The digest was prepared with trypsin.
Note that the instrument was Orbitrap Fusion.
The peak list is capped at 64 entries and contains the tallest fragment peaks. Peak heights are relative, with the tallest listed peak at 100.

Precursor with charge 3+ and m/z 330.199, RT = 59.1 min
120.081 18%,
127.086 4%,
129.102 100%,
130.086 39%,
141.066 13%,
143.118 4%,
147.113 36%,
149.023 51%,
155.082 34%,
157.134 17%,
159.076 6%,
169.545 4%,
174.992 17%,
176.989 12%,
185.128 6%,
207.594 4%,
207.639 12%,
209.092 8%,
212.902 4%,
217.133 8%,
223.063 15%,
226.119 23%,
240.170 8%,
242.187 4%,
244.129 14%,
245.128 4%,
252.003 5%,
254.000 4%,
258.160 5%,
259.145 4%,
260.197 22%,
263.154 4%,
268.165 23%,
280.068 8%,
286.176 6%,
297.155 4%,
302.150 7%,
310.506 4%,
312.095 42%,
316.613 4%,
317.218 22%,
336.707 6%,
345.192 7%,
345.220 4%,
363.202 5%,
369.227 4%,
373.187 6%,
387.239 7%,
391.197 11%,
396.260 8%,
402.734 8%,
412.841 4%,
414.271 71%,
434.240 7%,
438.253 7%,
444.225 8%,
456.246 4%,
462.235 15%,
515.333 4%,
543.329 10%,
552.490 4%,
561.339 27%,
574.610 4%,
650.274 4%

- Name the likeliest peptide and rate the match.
  LADKFPGLK, secure, 99%

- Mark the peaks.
  y1 (147.113) | y2 (260.197) | y3 (317.218) | y4 (414.271) | y4²⁺ (207.639) | y5 (561.339) | y6²⁺ (345.220) | y7²⁺ (402.734) | y8²⁺ (438.253) | b2 (185.128) | y1-H2O (129.102) | y1-NH3 (130.086) | y2-H2O (242.187) | y4-H2O (396.260) | y6-NH3²⁺ (336.707) | a2 (157.134) | PGL internal (268.165) | FPG internal (302.150) | DKF internal (391.197) | ADKF internal (462.235) | imm. F (120.081)

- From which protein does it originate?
  uracil phosphoribosyltransferase (CHLRE_11g467778v5, A0A2K3D7Z5), residues 222 to 230.